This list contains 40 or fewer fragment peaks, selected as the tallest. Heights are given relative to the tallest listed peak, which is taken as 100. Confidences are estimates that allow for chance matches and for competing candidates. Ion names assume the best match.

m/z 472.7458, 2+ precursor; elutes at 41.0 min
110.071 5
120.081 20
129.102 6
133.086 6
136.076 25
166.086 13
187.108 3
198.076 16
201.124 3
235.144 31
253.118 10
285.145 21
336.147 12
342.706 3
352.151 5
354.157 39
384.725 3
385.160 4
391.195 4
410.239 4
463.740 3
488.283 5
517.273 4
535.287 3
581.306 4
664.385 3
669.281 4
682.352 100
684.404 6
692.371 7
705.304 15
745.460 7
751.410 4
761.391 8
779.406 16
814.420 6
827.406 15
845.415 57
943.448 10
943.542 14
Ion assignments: 682.35 [y6+]; 845.42 [y7+]; 235.14 [a2+]; 136.08 [imm. Y]; 120.08 [imm. F]; 779.41 [b7+]; 827.41 [y7-H2O+]; 166.09 [y1+]; 253.12 [y2+]; 761.39 [b7-H2O+]; 692.37 [b6+]; 581.31 [y5+]; 751.41 [a7+]; 463.74 [p-H2O++]
Assignment: VYTRTASF [confident, 99%]
Chemical formula: C43H65N11O13
Precursor error: +0.8 ppm
Intensity explained: 60%
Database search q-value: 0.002
Protein match: Alpha-N-acetylglucosaminidase (NAGLU, P54802)
Location: 390-397
Precursor neutral mass: 943.477 Da

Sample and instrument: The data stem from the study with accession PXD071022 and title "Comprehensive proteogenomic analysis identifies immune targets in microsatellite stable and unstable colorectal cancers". The sample was sourced from Homo sapiens. Conditions of this sample: material: primary tumor tissue (colon); clinical group: colorectal adenocarcinoma; extract: HLA class I peptides (W6/32 immunoprecipitation). Measurement was carried out with no protease digestion. MS instrument: Orbitrap Ascend.